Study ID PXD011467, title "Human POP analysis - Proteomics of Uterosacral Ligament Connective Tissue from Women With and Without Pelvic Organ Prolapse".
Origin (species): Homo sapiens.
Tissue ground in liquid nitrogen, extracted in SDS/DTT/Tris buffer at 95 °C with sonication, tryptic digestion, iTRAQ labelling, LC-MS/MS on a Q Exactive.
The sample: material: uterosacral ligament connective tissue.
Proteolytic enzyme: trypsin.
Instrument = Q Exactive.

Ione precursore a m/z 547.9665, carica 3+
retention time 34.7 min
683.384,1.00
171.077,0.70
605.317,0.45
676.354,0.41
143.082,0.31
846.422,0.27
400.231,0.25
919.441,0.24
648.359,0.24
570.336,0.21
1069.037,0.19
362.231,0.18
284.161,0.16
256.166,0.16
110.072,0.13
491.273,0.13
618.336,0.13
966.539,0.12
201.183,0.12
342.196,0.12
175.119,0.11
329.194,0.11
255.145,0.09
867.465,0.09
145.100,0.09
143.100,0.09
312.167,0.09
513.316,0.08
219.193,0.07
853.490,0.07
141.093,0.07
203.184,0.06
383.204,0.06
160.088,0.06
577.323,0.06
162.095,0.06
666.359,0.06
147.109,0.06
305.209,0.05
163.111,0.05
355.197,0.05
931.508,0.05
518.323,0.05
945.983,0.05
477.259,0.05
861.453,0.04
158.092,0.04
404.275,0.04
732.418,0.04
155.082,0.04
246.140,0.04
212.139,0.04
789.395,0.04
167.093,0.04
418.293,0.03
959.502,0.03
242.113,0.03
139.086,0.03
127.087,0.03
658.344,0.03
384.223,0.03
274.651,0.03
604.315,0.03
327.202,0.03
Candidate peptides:
* [+304.2054]-GEGGAP[+15.9949]GLP[+15.9949]GIAGPR: 90%
Modified residues: an iTRAQ 8-plex tag on the N-terminus, oxidation on P6 and oxidation on P9; Formula: C63[13C]7H116N21[15N]O23; Monoisotopic mass: 1640.8789 Da; Error: -0.7 ppm; Bond coverage: 12 of 14; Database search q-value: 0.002; From protein: Collagen alpha-1(III) chain (COL3A1, P02461); Protein positions: 780-794; Protein's organism: Homo sapiens; Residues whose order the peaks leave open: G13-P14
Peak identities:
683.384,1.00 (y7)
171.077,0.70 (int P[+15.9949]G)
605.317,0.45 (b4)
676.354,0.41 (b5)
143.082,0.31 (int P[+15.9949]G-CO)
846.422,0.27 (b7)
400.231,0.25 (y4)
919.441,0.24 (unknown)
648.359,0.24 (a5)
570.336,0.21 (y6)
1069.037,0.19 (unknown)
362.231,0.18 (b1)
284.161,0.16 (int P[+15.9949]GL)
256.166,0.16 (unknown)
110.072,0.13 (unknown)
491.273,0.13 (b2)
618.336,0.13 (unknown)
966.539,0.12 (y10)
201.183,0.12 (unknown)
342.196,0.12 (y7^2+)
175.119,0.11 (y1)
329.194,0.11 (y3)
255.145,0.09 (y2-NH3)
867.465,0.09 (unknown)
145.100,0.09 (unknown)
143.100,0.09 (unknown)
312.167,0.09 (y3-NH3)
513.316,0.08 (y5)
219.193,0.07 (unknown)
853.490,0.07 (y9)
141.093,0.07 (unknown)
203.184,0.06 (unknown)
383.204,0.06 (y4-NH3)
160.088,0.06 (unknown)
577.323,0.06 (a4)
162.095,0.06 (unknown)
666.359,0.06 (y7-NH3)
147.109,0.06 (unknown)
305.209,0.05 (unknown)
163.111,0.05 (unknown)
355.197,0.05 (int AP[+15.9949]GL)
931.508,0.05 (unknown)
518.323,0.05 (unknown)
945.983,0.05 (unknown)
477.259,0.05 (unknown)
861.453,0.04 (unknown)
158.092,0.04 (y1-NH3)
404.275,0.04 (unknown)
732.418,0.04 (unknown)
155.082,0.04 (int GP)
246.140,0.04 (unknown)
212.139,0.04 (unknown)
789.395,0.04 (b6)
167.093,0.04 (unknown)
418.293,0.03 (unknown)
959.502,0.03 (b8)
242.113,0.03 (int GAP[+15.9949])
139.086,0.03 (unknown)
127.087,0.03 (int GP-CO)
658.344,0.03 (b5-H2O)
384.223,0.03 (unknown)
274.651,0.03 (unknown)
604.315,0.03 (unknown)
327.202,0.03 (unknown)